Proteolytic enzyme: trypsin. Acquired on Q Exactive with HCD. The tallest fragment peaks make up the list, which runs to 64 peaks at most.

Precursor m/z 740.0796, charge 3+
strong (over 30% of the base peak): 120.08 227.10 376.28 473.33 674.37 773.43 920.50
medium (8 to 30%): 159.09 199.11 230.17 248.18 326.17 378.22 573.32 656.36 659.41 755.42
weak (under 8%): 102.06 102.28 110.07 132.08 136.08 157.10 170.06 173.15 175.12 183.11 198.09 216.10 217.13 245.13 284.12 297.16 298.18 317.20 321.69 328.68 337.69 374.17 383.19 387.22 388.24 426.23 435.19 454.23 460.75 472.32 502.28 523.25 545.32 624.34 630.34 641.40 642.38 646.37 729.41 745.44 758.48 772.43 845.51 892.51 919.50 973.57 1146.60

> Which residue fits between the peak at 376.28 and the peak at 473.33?
Observed difference: 97.05. Matching residue: proline (P). Residue mass: 97.05.

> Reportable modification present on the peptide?
Yes; a TMT 6/10/11-plex tag on the N-terminus and a TMT 6/10/11-plex tag on K18.

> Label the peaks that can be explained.
473.33 (y2); 773.43 (b7); 920.50 (b8); 227.10 (PE internal); 674.37 (b6); 120.08 (imm F); 376.28 (y1); 659.41 (y3); 230.17 (whole tag); 656.36 (b6-H2O); 159.09 (imm W); 199.11 (PE-CO internal); 326.17 (PEV internal); 755.42 (b7-H2O); 573.32 (b5); 374.17 (FPE internal); 745.44 (a7); 1146.60 (b10); 892.51 (a8); 383.19 (PEVG internal); 502.28 (b4); 845.51 (y5); 973.57 (y7); 245.13 (FP internal); 646.37 (a6); 758.48 (y4); 317.20 (b1); 388.24 (b2); 545.32 (a5); 641.40 (y3-H2O); 454.23 (PEVGA internal); 321.69 (y3-NH3²⁺); 642.38 (y3-NH3); 217.13 (FP-CO internal); 157.10 (VG internal); 216.10 (GAS internal); 102.06 (imm E); 198.09 (GAS-H2O internal)

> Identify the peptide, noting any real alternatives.
1. (tmt)-SAGGATVFPEVGASVWPK(tmt) (prob. 0.99)

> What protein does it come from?
Prolyl 4-hydroxylase subunit alpha-1 (P4ha1, Q60715), residues 461 to 478.